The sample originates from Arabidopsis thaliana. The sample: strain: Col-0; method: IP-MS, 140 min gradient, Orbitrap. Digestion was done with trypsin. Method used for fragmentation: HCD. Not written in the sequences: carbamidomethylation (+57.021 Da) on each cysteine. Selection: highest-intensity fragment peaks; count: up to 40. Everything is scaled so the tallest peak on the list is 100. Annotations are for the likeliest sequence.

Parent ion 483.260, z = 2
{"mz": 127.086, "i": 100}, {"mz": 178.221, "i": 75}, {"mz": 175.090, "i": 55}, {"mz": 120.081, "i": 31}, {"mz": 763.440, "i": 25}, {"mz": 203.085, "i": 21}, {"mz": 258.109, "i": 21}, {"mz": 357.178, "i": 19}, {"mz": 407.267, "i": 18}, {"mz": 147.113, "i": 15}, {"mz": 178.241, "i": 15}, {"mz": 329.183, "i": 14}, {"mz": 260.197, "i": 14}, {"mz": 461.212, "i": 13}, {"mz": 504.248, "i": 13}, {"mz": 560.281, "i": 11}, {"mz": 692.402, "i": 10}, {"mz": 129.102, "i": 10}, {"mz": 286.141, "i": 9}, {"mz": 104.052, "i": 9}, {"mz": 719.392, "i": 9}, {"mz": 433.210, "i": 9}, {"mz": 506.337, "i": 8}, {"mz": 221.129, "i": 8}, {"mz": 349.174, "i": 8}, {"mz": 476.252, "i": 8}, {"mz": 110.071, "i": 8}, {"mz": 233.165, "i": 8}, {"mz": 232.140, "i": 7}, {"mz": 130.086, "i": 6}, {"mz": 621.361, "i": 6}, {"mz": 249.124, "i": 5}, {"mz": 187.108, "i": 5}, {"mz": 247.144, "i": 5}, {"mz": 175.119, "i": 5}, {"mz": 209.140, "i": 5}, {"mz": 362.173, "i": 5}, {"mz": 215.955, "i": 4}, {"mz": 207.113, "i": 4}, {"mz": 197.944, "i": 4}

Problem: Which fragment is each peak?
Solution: y1 +K (147.11), y2 +I (260.20), y3 +F (407.27), y4 +V (506.34), y5 +D (621.36), y6 +A (692.40), y7 +A (763.44), b2 +AM (203.09), y1-H2O (129.10), y1-NH3 (130.09), a2 (175.09), internal AAD (258.11), internal ADV (286.14), internal AADV (357.18), internal DVF (362.17), internal ADVF (433.21), M immonium (104.05), F immonium (120.08)

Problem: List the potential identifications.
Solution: AMAADVFIK
How sure: 99%

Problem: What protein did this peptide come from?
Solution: Alpha-xylosidase 1 (XYL1, Q9S7Y7), residues 384 to 392; the same sequence is also encoded elsewhere (other genes: 1).